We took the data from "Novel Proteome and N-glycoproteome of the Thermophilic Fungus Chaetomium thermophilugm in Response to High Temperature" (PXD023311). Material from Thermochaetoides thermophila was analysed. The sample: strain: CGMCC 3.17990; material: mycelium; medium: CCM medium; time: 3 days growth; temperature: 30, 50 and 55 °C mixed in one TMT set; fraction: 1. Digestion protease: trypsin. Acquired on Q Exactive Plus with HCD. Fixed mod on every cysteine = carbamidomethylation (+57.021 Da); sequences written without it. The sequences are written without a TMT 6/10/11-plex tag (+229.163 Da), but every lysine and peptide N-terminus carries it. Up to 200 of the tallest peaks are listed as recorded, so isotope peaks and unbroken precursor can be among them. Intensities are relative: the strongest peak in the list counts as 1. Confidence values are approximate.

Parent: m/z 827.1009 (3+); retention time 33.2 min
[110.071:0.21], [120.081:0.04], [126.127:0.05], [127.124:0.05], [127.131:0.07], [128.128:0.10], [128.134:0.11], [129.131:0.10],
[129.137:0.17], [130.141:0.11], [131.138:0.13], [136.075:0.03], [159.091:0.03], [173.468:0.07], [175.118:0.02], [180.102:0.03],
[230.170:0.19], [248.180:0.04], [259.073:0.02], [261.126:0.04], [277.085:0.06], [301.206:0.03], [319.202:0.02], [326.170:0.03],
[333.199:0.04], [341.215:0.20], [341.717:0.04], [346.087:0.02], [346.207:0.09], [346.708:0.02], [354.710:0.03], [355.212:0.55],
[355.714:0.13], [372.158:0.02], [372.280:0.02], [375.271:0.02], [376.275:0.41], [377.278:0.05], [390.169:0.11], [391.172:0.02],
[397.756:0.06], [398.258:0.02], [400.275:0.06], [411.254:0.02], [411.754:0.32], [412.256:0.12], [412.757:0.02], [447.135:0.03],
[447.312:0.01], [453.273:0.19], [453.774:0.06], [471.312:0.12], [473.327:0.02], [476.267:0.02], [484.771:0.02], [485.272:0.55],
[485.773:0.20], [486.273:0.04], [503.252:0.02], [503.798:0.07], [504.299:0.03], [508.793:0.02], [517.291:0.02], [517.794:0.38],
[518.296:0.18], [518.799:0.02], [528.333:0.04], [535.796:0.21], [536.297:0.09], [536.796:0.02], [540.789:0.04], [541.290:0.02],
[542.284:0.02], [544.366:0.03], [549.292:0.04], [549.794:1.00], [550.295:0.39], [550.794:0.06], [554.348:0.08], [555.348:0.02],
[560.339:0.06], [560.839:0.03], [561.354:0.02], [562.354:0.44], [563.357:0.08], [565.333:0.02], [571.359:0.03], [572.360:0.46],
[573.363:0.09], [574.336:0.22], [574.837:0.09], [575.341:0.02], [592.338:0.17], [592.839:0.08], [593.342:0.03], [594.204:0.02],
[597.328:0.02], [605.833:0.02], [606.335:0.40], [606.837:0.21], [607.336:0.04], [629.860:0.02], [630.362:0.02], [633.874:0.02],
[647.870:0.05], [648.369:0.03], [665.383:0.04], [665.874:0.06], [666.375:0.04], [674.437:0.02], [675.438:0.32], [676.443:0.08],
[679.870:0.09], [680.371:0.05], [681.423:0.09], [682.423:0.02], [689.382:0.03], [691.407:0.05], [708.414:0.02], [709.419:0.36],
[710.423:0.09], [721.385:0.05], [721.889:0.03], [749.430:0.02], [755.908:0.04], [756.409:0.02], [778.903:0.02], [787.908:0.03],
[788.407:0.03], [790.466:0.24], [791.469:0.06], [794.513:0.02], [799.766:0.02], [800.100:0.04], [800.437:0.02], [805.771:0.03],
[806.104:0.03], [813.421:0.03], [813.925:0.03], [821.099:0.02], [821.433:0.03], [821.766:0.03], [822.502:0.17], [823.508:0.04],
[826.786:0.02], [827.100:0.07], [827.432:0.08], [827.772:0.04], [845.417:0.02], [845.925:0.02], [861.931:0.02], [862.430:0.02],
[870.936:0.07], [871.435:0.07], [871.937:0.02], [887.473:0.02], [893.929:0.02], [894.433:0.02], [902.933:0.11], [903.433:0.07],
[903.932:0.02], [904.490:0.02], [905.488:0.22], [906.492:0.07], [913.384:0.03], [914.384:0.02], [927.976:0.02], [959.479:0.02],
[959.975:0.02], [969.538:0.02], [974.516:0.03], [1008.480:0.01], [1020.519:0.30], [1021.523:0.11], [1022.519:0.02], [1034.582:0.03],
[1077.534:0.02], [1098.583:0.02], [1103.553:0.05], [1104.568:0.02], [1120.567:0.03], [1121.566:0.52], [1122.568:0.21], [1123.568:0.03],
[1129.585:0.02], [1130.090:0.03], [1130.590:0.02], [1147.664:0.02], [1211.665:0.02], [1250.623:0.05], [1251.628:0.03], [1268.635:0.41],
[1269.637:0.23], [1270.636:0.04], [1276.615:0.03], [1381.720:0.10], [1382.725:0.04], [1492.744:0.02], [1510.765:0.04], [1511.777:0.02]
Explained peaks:
- 376.28: y(1)
- 562.35: y(2)
- 675.44: y(3)
- 790.47: y(4)
- 905.49: y(5)
- 1020.52: y(6)
- 1121.57: y(7)
- 1268.64: y(8)
- 1381.72: y(9)
- 1510.77: y(10)
- 301.21: b(1)
- 400.28: b(2)
- 471.31: b(3)
- 572.36: b(4)
- 709.42: b(5)
- 355.21: b(5)(2+)
- 822.50: b(6)
- 411.75: b(6)(2+)
- 969.54: b(7)
- 485.27: b(7)(2+)
- 1098.58: b(8)
- 549.79: b(8)(2+)
- 1211.67: b(9)
- 606.34: b(9)(2+)
- 679.87: b(10)(2+)
- 787.91: b(12)(2+)
- 845.42: b(13)(2+)
- 902.93: b(14)(2+)
- 959.48: b(15)(2+)
- 887.47: y(5)-H2O
- 1103.55: y(7)-H2O
- 1250.62: y(8)-H2O
- 1492.74: y(10)-H2O
- 554.35: b(4)-H2O
- 691.41: b(5)-H2O
- 346.21: b(5)-H2O(2+)
- 476.27: b(7)-H2O(2+)
- 1034.58: b(8)-CH4SO
- 540.79: b(8)-H2O(2+)
- 1147.66: b(9)-CH4SO
- 597.33: b(9)-H2O(2+)
- 721.39: b(11)-H2O(2+)
- 778.90: b(12)-H2O(2+)
- 893.93: b(14)-H2O(2+)
- 372.28: a(2)
- 544.37: a(4)
- 681.42: a(5)
- 805.77: precursor-CH4SO(3+)
- 821.10: precursor-H2O(3+)
- 827.10: precursor(3+)
- 259.07: int(M(+15.99)E-H2O)
- 261.13: int(LM(+15.99))
- 277.09: int(M(+15.99)E)
- 346.09: int(DDD)
- 372.16: int(LM(+15.99)E-H2O)
- 390.17: int(LM(+15.99)E)
- 447.14: int(TDDD)
- 503.25: int(LM(+15.99)EL)
- 110.07: imm H
- 120.08: imm F
- 159.09: imm W
- 230.17: tag ion
- 126.13: reporter ion
- 127.12: reporter ion
- 127.13: reporter ion
- 128.13: reporter ion
- 128.13: reporter ion
- 129.13: reporter ion
- 129.14: reporter ion
- 130.14: reporter ion
- 131.14: reporter ion
- 346.71: b(5)-H2O(2+) isotope
- 355.71: b(5)(2+) isotope
- 377.28: y(1) isotope
- 391.17: int(LM(+15.99)E) isotope
- 412.26: b(6)(2+) isotope
- 412.76: b(6)(2+) 2nd isotope
- 485.77: b(7)(2+) isotope
- 486.27: b(7)(2+) 2nd isotope
- 541.29: b(8)-H2O(2+) isotope
- 550.30: b(8)(2+) isotope
- 550.79: b(8)(2+) 2nd isotope
- 555.35: b(4)-H2O isotope
- 563.36: y(2) isotope
- 573.36: b(4) isotope
- 606.84: b(9)(2+) isotope
- 607.34: b(9)(2+) 2nd isotope
- 676.44: y(3) isotope
- 680.37: b(10)(2+) isotope
- 682.42: a(5) isotope
- 710.42: b(5) isotope
- 721.89: b(11)-H2O(2+) isotope
- 788.41: b(12)(2+) isotope
- 791.47: y(4) isotope
- 806.10: precursor-CH4SO(3+) isotope
- 821.43: precursor-H2O(3+) isotope
- 821.77: precursor-H2O(3+) 2nd isotope
- 823.51: b(6) isotope
- 827.43: precursor(3+) isotope
- 827.77: precursor(3+) 2nd isotope
- 845.93: b(13)(2+) isotope
- 894.43: b(14)-H2O(2+) isotope
- 903.43: b(14)(2+) isotope
- 903.93: b(14)(2+) 2nd isotope
- 906.49: y(5) isotope
- 959.98: b(15)(2+) isotope
- 1021.52: y(6) isotope
- 1022.52: y(6) 2nd isotope
- 1122.57: y(7) isotope
- 1123.57: y(7) 2nd isotope
- 1251.63: y(8)-H2O isotope
- 1269.64: y(8) isotope
- 1270.64: y(8) 2nd isotope
- 1382.73: y(9) isotope
- 1511.78: y(10) isotope
Suggested sequence: AVATHLM(+15.99)ELFTDDDLWK
Estimated probability: 0.99
Alternatives: none close
Modified residues: oxidation on M7; Formula: C107[13C]8H177N23[15N]2O33S; Mass error: -2.5 ppm; Intensity explained: 76%; Protein match: Trehalose synthase-like protein (CTHT_0019540, G0S338); Position in protein: 915-931; Species: Chaetomium thermophilum; Neutral mass: 2478.281 Da